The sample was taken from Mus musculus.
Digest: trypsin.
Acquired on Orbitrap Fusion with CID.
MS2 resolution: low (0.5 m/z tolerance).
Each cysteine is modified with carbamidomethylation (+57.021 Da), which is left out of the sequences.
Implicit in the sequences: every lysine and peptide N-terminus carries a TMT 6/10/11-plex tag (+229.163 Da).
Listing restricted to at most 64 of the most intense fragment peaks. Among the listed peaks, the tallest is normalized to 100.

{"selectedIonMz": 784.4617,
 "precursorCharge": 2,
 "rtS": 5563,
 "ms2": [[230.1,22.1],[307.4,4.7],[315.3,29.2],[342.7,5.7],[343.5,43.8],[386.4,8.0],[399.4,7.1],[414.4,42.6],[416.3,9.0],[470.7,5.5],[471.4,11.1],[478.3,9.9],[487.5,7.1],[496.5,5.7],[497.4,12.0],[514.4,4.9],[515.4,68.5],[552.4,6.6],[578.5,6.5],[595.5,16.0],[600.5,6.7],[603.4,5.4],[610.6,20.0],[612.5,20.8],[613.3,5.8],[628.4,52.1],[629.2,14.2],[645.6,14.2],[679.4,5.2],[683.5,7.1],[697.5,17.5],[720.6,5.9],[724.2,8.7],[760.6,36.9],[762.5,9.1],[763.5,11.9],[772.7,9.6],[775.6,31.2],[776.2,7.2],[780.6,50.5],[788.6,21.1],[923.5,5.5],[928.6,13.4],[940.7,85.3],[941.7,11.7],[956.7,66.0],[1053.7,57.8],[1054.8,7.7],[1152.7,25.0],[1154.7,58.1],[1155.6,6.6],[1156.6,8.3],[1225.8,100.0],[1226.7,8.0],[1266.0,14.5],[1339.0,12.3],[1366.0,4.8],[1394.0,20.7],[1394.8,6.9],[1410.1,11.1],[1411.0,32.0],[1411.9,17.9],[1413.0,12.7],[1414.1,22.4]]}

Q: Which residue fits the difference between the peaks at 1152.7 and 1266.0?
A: Delta = 113.3; match: leucine or isoleucine (L/I) (residue mass 113.1).

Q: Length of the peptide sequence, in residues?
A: Residues: 12.

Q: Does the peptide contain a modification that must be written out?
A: No, nothing to report.

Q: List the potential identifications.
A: LATLCPAPVLQR (confidence 0.99)

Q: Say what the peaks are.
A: 1225.8 = y11, 940.7 = y8, 515.4 = y4 or b3, 956.7 = b7, 1154.7 = y10, 1053.7 = y9, 628.4 = b4, 780.6 = y7, 343.5 = b1, 414.4 = b2, 760.6 = a5, 775.6 = prec-H2O²⁺, 315.3 = a1, 1152.7 = b9, 788.6 = b5, 612.5 = y5, 1394.0 = b11, 610.6 = b4-H2O, 595.5 = y5-NH3, 1266.0 = b10, 497.4 = b3-H2O or y4-H2O, 763.5 = y7-NH3, 941.7 = y8 13C, 762.5 = y7-H2O, 416.3 = y3, 386.4 = a2, 1226.7 = y11 13C, 1054.8 = y9 13C, 683.5 = y6, 487.5 = a3, 399.4 = y3-NH3, 1394.8 = b11 13C, 600.5 = a4, 1155.6 = y10 13C, 923.5 = y8-NH3, 470.7 = y8²⁺

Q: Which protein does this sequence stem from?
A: Cullin-associated NEDD8-dissociated protein 2 (Cand2, Q6ZQ73), residues 1134 to 1145.

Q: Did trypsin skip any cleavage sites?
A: The peptide contains none.